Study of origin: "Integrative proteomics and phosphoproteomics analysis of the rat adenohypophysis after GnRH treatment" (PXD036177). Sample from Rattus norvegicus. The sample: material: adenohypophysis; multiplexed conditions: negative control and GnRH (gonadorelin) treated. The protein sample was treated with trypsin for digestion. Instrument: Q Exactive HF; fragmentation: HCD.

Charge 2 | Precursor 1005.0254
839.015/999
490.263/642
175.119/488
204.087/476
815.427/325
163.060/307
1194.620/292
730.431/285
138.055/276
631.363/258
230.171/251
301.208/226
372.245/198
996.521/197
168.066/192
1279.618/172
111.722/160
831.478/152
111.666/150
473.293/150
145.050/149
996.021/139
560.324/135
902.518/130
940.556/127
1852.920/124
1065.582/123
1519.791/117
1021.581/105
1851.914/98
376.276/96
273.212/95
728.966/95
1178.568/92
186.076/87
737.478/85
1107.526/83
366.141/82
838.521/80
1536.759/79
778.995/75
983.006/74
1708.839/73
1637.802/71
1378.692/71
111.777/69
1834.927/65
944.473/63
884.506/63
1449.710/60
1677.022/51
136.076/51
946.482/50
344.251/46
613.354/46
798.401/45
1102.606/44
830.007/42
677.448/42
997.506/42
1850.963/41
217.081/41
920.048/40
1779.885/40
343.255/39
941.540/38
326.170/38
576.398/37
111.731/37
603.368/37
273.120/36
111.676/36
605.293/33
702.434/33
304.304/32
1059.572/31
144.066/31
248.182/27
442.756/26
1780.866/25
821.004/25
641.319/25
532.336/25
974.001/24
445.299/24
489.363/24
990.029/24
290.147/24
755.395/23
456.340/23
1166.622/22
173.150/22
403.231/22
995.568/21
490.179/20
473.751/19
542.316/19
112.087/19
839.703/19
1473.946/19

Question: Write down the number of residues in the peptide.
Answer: Residues: 17.

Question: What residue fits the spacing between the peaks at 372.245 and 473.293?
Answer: Here the gap is 101.048, a match for threonine (T) with its residue mass of 101.048.

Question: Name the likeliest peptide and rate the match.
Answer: [TMT6plex]-AATSAVTAYEPLDSLDR
Confidence in the match: very strong

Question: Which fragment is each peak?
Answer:
112.087  immonium R-NH3
136.076  immonium Y
175.119  y1
230.171  intact tag
273.120  y2-NH3
273.212  a1
290.147  y2
301.208  b1
326.170  int. PLD
344.251  a2
372.245  b2
403.231  y3
445.299  a3
473.293  b3
490.263  y4
542.316  b4-H2O
560.324  b4
603.368  a5
605.293  y5
613.354  b5-H2O
631.363  b5
641.319  int. PLDSLD
702.434  a6
730.431  b6
798.401  y7-NH3
815.427  y7
831.478  b7
884.506  b8-H2O
902.518  b8
944.473  y8
996.021  p-H2O(2+)
996.521  p-NH3(2+)
1065.582  b9
1107.526  y9
1166.622  a10
1178.568  y10
1194.620  b10
1279.618  y11
1378.692  y12
1449.710  y13
1519.791  b13
1536.759  y14
1637.802  y15
1708.839  y16
1834.927  b16

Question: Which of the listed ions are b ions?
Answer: b1, b2, b3, b4, b5, b6, b7, b8, b9, b10, b13 and b16.

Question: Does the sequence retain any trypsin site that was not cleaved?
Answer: It has none.